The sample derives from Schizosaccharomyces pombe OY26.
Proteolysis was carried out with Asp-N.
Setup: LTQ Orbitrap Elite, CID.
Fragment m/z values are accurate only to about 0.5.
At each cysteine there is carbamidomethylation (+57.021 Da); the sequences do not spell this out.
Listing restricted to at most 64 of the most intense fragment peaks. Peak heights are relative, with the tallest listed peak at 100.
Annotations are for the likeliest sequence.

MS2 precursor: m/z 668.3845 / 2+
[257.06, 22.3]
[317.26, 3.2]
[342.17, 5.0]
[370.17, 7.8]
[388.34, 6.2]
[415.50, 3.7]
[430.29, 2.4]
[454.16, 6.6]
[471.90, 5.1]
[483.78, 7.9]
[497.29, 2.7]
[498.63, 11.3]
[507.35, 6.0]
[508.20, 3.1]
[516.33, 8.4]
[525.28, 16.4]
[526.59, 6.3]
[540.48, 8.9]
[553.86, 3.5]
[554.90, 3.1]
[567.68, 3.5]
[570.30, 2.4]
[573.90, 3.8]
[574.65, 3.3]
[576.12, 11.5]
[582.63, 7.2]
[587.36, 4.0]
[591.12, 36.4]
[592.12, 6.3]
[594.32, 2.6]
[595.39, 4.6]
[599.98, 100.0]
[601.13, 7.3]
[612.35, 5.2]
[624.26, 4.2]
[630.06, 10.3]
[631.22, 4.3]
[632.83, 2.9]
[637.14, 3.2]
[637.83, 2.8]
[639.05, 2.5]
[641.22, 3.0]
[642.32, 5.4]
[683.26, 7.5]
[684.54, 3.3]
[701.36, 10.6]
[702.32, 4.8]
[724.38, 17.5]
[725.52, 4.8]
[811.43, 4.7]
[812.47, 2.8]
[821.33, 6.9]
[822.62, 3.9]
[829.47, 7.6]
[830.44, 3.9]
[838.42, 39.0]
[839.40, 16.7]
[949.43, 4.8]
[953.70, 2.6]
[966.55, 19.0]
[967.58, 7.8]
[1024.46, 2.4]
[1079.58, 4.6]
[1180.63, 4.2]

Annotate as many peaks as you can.
454.16 -> y4; 525.28 -> y5; 724.38 -> y7; 838.42 -> y8; 966.55 -> y9; 483.78 -> y9++; 1079.58 -> y10; 540.48 -> y10++; 576.12 -> y11++; 257.06 -> b3; 370.17 -> b4; 612.35 -> b6; 683.26 -> b7; 811.43 -> b8; 1024.46 -> b11; 1180.63 -> b12; 591.12 -> b12++; 594.32 -> b6-H2O; 342.17 -> a4; 725.52 -> y7 isotope; 812.47 -> b8 isotope; 839.40 -> y8 isotope; 967.58 -> y9 isotope

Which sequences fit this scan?
GQAIKNAKAAARH
Conf.: very strong

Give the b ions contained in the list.
b3, b4, b6, b7, b8, b11 and b12.

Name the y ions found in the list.
y4, y5, y7, y8, y9, y10 and y11.